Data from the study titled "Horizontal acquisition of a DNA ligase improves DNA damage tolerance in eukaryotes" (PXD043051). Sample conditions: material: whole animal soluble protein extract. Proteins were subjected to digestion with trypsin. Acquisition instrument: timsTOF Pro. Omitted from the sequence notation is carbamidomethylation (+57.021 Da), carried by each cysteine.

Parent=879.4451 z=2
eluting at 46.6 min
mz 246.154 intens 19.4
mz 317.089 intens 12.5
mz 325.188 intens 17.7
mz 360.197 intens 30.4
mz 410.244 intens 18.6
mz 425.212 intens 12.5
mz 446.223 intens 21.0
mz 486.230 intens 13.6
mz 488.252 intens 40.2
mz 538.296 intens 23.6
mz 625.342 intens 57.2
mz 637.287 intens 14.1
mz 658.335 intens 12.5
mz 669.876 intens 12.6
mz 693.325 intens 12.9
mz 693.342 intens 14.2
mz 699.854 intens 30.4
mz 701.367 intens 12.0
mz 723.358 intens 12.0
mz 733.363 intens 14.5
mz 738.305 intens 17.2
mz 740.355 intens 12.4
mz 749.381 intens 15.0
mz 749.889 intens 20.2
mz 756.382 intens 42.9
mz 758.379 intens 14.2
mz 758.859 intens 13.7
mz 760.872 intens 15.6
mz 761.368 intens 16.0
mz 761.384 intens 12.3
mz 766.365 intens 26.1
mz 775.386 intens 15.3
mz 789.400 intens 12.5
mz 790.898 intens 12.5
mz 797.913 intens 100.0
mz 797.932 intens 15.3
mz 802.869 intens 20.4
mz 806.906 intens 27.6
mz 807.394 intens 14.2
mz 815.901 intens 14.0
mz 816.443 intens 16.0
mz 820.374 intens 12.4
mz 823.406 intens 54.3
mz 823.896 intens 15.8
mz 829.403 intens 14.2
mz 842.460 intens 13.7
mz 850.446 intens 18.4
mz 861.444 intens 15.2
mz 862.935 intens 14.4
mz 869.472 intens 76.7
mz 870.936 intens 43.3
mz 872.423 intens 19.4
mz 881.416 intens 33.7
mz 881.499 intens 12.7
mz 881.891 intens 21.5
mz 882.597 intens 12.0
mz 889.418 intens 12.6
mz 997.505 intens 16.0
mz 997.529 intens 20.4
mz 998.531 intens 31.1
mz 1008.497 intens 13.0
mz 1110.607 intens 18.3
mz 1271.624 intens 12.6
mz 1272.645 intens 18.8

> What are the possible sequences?
YPVQCIQLMHEIAR
Confidence: secure

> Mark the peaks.
y2 = 246.154, int. PVQ = 325.188, b3 = 360.197, b4 = 488.252, y5 = 625.342, y11++ = 699.854, y12++ = 749.381, y12++ isotope = 749.889, y6 = 756.382, b6 = 761.368, y13-NH3++ = 789.400, y13++ = 797.913, y7 = 869.472, prec-NH3++ = 870.936, b7 = 889.418, y8 = 997.529, y9 = 1110.607

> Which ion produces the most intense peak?
At m/z 797.913: y13++, corresponding to the last 13 residues (PVQCIQLMHEIAR), charge 2+.

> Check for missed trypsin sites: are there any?
None.

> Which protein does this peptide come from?
Pyruvate kinase (EDS130_LOCUS14650, A0A815SXH2, Adineta ricciae), residues 419 to 432 (other genes whose proteins hold it: 1).

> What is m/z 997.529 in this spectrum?
It is y8 at m/z 997.529: the last 8 residues (QLMHEIAR), charge 1+.